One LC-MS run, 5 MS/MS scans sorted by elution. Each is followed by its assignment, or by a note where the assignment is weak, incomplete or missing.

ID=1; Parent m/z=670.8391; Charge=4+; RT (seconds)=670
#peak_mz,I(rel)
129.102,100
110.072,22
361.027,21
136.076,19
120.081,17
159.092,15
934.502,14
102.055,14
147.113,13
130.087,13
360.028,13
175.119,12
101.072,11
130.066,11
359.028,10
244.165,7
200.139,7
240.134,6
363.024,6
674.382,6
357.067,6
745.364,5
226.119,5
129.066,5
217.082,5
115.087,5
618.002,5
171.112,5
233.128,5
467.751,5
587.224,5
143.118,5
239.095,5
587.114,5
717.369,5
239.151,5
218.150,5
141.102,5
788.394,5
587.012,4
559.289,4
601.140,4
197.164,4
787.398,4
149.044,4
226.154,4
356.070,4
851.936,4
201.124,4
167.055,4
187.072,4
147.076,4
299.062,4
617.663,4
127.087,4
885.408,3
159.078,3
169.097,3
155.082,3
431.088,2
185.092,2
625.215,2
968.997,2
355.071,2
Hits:
  KLGEMWSEQSAKDKQPYEQKAAK | 0.90
Mods: none | Error: -2.0 ppm | Cleavages seen: 6 of 22
Peaks accounted for: imm(Q) 101.07, imm(E) 102.06, y1-H2O+ 129.10, y1-NH3+ 130.09, imm(Y) 136.08, b3-H2O++ 141.10, y1+ 147.11, imm(W) 159.09, y2-H2O+ 200.14, y2-NH3+ 201.12, y2+ 218.15, y8++ 467.75, b5+ 559.29, y6+ 674.38, a6+ 717.37, b6+ 745.36, y15-NH3++ 851.94, y8+ 934.50

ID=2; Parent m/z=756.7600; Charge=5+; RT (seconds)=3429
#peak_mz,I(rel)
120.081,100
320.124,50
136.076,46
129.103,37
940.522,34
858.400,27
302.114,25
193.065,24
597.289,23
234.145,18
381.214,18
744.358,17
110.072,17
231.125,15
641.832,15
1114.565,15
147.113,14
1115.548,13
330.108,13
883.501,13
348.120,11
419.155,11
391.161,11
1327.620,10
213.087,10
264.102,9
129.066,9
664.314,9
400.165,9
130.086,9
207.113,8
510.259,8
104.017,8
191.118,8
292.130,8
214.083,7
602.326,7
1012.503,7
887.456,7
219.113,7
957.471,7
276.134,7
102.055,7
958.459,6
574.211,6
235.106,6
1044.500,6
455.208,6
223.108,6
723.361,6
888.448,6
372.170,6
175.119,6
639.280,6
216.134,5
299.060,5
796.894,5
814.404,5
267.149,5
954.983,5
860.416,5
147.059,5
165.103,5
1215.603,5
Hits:
  [Acetyl]-M[Oxidation]SSYAFFVQTC[Carbamidomethyl]REEHKKKHPDASVNFSEFSK | 0.85
Mods: acetylation on the N-terminus, oxidation on M1 and carbamidomethylation on C11 | Error: +3.4 ppm | Cleavages seen: 13 of 30
Peaks accounted for: imm(E) 102.06, imm(H) 110.07, imm(F) 120.08, y1-H2O+ 129.10, y1-NH3+ 130.09, imm(Y) 136.08, y1+ 147.11, AF-CO internal 191.12, YA-CO internal 207.11, b2-CH4SO+ 213.09, y2-H2O+ 216.13, AF internal 219.11, y2+ 234.15, YA internal 235.11, y3+ 381.21, y4+ 510.26, y5+ 597.29, y12++ 664.31, y6+ 744.36, y14++ 796.89, y7+ 858.40, y8+ 957.47, y25+++ 1012.50, y9+ 1044.50, y10+ 1115.55, y12+ 1327.62

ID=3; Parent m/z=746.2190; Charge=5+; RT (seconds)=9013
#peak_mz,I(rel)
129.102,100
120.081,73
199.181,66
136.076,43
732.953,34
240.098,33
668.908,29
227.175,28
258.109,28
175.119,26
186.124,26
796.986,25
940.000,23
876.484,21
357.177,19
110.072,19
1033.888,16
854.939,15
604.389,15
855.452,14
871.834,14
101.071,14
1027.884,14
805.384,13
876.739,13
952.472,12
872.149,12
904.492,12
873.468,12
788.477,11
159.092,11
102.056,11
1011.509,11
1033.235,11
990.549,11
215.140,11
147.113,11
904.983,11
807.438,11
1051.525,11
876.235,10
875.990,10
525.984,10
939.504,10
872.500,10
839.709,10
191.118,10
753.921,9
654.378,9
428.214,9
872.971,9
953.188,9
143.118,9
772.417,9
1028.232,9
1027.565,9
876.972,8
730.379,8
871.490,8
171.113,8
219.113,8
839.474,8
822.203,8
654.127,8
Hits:
  LIFAGKQLEDGRTLSDYNIQKESTLHLVLRLR | 0.90
Mods: none | Error: +0.1 ppm | Cleavages seen: 11 of 31
Peaks accounted for: imm(Q) 101.07, imm(E) 102.06, imm(H) 110.07, imm(F) 120.08, imm(Y) 136.08, y1+ 175.12, a2+ 199.18, b2+ 227.18, y10++ 604.39, y11++ 668.91, y12++ 732.95, y13-NH3++ 788.48, y13++ 796.99, y22+++ 871.49, b16++ 872.97, b16++ M+1 873.47, y25+++ 990.55, b18++ 1011.51, y26+++ 1033.24

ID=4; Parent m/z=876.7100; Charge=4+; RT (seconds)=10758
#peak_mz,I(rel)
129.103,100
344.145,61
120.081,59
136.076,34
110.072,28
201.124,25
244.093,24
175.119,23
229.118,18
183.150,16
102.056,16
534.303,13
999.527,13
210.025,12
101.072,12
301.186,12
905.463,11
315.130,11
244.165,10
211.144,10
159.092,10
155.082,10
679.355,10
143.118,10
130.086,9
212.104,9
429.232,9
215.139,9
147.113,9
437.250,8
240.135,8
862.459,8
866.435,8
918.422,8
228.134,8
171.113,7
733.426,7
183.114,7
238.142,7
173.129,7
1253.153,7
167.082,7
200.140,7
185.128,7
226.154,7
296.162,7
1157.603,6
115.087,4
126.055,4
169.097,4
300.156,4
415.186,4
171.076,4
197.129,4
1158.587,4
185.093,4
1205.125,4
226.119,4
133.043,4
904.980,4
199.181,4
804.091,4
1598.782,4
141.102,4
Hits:
  IDDIADGAVKPPPNKYPIFFFGTHETAFLGPK via the M+1 peak | 0.90
Mods: none | Cleavages seen: 12 of 31
Peaks accounted for: imm(E) 102.06, imm(H) 110.07, imm(F) 120.08, y1-H2O+ 129.10, y1-NH3+ 130.09, imm(Y) 136.08, y1+ 147.11, a2+ 201.12, y2-H2O+ 226.15, GAV internal 228.13, b2+ 229.12, ADG internal 244.09, y2+ 244.17, DIA internal 300.16, y3+ 301.19, ADGA internal 315.13, b3+ 344.15, PPNK internal 437.25, PPPNK internal 534.30, y7+ 733.43, y8+ 862.46, y16++ 904.98, y9+ 999.53, y11+ 1157.60, y22++ 1253.15, y14+ 1598.78

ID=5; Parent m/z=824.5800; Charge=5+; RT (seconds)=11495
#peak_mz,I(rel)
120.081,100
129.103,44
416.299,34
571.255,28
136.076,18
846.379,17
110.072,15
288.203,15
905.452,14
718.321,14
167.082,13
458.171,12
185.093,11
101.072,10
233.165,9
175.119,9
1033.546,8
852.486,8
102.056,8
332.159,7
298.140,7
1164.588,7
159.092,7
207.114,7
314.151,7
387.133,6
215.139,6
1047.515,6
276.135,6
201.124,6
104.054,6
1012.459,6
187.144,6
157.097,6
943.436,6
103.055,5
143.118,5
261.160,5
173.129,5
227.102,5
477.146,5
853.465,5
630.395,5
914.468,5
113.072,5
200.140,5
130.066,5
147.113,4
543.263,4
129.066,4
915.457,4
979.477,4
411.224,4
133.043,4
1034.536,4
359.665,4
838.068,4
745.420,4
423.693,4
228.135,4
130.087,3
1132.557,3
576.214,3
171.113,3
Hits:
  C[Carbamidomethyl]PEALFQPSFLGMESC[Carbamidomethyl]GIHETTFNSIMKC[Carbamidomethyl]DVDIRK via the M+1 peak | 0.70
  C[Carbamidomethyl]PEALFQPSFLGMESC[Carbamidomethyl]GIHETTFN[Deamidated]SIMKC[Carbamidomethyl]DVDIRK | 0.15
Peaks accounted for for the first candidate: imm(Q) 101.07, imm(E) 102.06, imm(M) 104.05, imm(H) 110.07, imm(F) 120.08, y1-H2O+ 129.10, y1-NH3+ 130.09, a1+ 133.04, LG-CO internal 143.12, y1+ 147.11, PS-CO internal 157.10, PS-H2O internal 167.08, LG internal 171.11, SI-CO internal 173.13, PS internal 185.09, y3-NH3++ 200.14, SI internal 201.12, PE internal 227.10, LF-CO internal 233.17, LF internal 261.16, FQ internal 276.14, PEA internal 298.14, PSF-H2O internal 314.15, PSF internal 332.16, b3+ 387.13, PEAL internal 411.22, y3+ 416.30, b4+ 458.17, a5+ 543.26, b5+ 571.26, y5+ 630.40, b6+ 718.32, y6+ 745.42, b7+ 846.38, y7+ 905.45, y15++ 914.47, b8+ 943.44, b9-H2O+ 1012.46, y8+ 1033.55, y17++ 1047.52, y19++ 1132.56, y9+ 1164.59

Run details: The sample material stems from Homo sapiens. Conditions of this sample: material: peripheral blood mononuclear cells; treatment: inflammatory stimulation plus dexamethasone; extract: nuclear proteins; method: Q Exactive LC-MS/MS. Protein cleavage by trypsin. For these spectra the fragmentation method was HCD.